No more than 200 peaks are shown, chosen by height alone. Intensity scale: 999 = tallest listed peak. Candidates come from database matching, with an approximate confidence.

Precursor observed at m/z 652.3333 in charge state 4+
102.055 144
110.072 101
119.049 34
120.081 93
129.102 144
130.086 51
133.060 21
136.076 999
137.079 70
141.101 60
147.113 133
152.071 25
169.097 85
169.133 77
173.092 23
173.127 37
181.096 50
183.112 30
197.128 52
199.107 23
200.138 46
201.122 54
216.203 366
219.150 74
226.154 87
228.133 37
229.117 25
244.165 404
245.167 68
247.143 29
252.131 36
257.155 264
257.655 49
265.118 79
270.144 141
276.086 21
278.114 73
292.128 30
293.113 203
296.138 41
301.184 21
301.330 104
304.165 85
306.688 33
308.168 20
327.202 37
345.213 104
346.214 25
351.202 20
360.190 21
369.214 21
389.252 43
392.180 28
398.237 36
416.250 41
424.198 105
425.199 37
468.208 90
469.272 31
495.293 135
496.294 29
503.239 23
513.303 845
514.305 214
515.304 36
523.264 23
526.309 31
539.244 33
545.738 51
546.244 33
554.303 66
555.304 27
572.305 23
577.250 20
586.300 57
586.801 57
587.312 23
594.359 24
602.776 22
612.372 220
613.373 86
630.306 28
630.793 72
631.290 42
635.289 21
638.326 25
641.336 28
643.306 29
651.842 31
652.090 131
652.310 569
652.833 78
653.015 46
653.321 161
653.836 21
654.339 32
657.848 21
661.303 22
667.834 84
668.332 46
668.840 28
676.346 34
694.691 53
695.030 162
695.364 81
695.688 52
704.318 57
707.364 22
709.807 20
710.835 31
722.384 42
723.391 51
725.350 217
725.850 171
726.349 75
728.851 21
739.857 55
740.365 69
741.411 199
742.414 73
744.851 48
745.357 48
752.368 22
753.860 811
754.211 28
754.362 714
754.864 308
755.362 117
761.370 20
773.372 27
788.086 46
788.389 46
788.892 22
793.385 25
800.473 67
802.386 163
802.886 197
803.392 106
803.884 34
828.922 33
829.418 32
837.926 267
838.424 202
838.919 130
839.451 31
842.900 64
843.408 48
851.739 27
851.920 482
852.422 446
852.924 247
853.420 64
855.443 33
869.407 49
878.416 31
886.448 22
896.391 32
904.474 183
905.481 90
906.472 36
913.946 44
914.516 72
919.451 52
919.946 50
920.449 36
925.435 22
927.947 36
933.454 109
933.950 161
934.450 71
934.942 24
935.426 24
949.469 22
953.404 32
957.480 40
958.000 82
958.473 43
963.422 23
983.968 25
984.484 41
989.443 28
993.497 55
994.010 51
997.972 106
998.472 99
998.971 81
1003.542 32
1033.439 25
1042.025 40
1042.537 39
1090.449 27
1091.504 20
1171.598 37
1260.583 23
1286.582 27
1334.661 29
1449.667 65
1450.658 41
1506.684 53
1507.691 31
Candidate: VFGLHSVSRGMYDGPVYEVPATPK
Assignment confidence: 0.99
Next best: none
Chemical formula: C119H180N30O34S
Calculated mass: 2605.2999 Da
Bond coverage: 18 of 23
Source protein: Dihydropyrimidinase-related protein 1 (Crmp1, P97427)
Protein positions: 488-511
Species: Mus musculus
Neutral mass: 2605.304 Da
Fragment ions:
y1	147.113
y2	244.165
y3	345.213
y4	416.250
y5	513.303
y5++	257.155
y6	612.372
y6++	306.688
y7	741.411
y8	904.474
y9	1003.542
y17++	933.950
b2	247.143
b3	304.165
b5	554.303
b6	641.336
b11	1171.598
b11++	586.300
b12	1334.661
b12++	667.834
b13++	725.350
b14++	753.860
b15++	802.386
b16++	851.920
b17++	933.454
b18++	997.972
b22+++	788.389
y1-H2O	129.102
y1-NH3	130.086
y2-H2O	226.154
y3-H2O	327.202
y4-H2O	398.237
y5-H2O	495.293
y6-H2O	594.359
y17-NH3++	925.435
b14-H2O++	744.851
b15-H2O++	793.385
a2	219.150
a5	526.309
PA-CO internal	141.101
PA internal	169.097
PV-CO internal	169.133
AT internal	173.092
TP-H2O internal	181.096
PV internal	197.128
TP internal	199.107
EV-CO internal	201.122
EV internal	229.117
PAT-H2O internal	252.131
YE-CO internal	265.118
PAT internal	270.144
YE internal	293.113
PVY internal	360.190
VPAT internal	369.214
VYE internal	392.180
Imm-E	102.055
Imm-H	110.072
Imm-F	120.081
Imm-Y	136.076
Imm-Y isotope	137.079
y2 isotope	245.167
y5++ isotope	257.655
y3 isotope	346.214
y5-H2O isotope	496.294
y5 isotope	514.305
y5 2nd isotope	515.304
b5 isotope	555.304
b11++ isotope	586.801
y6 isotope	613.373
b12++ isotope	668.332
b13++ isotope	725.850
b13++ 2nd isotope	726.349
y7 isotope	742.414
b14-H2O++ isotope	745.357
b14++ isotope	754.362
b14++ 2nd isotope	754.864
b14++ 3rd isotope	755.362
b15++ isotope	802.886
b15++ 2nd isotope	803.392
b16++ isotope	852.422
b16++ 2nd isotope	852.924
b16++ 3rd isotope	853.420
y8 isotope	905.481
y17++ isotope	934.450
b18++ isotope	998.472
b18++ 2nd isotope	998.971

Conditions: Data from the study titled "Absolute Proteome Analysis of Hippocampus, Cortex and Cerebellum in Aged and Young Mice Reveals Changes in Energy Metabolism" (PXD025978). The sample was sourced from Mus musculus. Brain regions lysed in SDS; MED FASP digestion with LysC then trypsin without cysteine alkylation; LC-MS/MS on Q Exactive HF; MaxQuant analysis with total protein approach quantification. Recorded for this sample: strain: C57BL/10J; extract: SDS lysate, MED FASP LysC and trypsin digest. Protein cleavage by trypsin. Precursors were fragmented using HCD; instrument: Q Exactive HF.